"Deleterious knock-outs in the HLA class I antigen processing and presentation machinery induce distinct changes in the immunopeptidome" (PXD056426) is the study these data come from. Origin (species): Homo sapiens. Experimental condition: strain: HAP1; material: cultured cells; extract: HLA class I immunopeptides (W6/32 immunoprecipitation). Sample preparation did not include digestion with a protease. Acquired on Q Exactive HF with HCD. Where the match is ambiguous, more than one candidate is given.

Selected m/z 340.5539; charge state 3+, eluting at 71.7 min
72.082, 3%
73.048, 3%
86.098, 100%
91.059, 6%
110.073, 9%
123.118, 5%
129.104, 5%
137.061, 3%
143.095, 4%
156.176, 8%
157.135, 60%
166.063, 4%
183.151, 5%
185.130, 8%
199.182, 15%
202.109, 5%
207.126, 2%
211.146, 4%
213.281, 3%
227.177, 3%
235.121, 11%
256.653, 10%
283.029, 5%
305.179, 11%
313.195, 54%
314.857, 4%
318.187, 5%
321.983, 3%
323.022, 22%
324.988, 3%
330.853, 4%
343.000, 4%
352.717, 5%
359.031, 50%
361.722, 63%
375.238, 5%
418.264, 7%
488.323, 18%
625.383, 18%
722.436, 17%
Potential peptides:
- AILPHLRSL (confidence 98%)
Modified residues: none; Chemical formula: C47H82N14O11; Calculated mass: 1018.6287 Da; Matched intensity: 71%; From protein: Splicing factor 3B subunit 1 (SF3B1, O75533); Organism: Homo sapiens
Peak labels:
86.098  imm L/I
110.073  imm H
157.135  a2
183.151  int. LP-28
185.130  b2
199.182  int. IL-28
207.126  int. PH-28
211.146  int. LP
227.177  int. IL
235.121  int. PH
313.195  y5^2
352.717  y6-18^2
361.722  y6^2
375.238  y3
418.264  y7^2
488.323  y4
625.383  y5
722.436  y6